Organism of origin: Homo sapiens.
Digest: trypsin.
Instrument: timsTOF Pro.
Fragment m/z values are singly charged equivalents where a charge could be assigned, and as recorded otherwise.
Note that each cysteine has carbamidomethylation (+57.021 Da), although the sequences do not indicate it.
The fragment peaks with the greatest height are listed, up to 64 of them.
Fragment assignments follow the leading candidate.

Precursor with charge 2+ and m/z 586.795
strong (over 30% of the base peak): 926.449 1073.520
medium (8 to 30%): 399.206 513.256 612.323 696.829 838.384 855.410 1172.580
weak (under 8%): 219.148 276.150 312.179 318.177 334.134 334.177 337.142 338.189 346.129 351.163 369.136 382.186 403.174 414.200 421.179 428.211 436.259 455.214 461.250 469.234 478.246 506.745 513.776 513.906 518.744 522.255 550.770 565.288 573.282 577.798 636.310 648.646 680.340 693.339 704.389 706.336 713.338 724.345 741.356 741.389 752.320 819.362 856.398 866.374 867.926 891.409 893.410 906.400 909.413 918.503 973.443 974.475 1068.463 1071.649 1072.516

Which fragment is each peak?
[(312.179, "y2 +HR"), (399.206, "y3 +S"), (513.256, "y4 +N"), (612.323, "y5 +V"), (741.356, "y6 +E"), (855.410, "y7 +N"), (428.211, "y7^2"), (926.449, "y8 +A"), (1073.520, "y9 +F"), (318.177, "b3 +VFA"), (382.186, "y3-NH3"), (724.345, "y6-NH3"), (838.384, "y7-NH3"), (909.413, "y8-NH3"), (455.214, "y8-NH3^2"), (219.148, "a2"), (577.798, "p-H2O^2"), (1172.580, "p"), (414.200, "internal-ANEV")]

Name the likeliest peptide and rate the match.
VFANEVNSHR (99%)

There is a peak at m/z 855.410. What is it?
At m/z 855.410 the ion is y7, which denotes the last 7 residues (NEVNSHR), charge 1+.

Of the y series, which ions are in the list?
y2, y3, y4, y5, y6, y7, y8 and y9.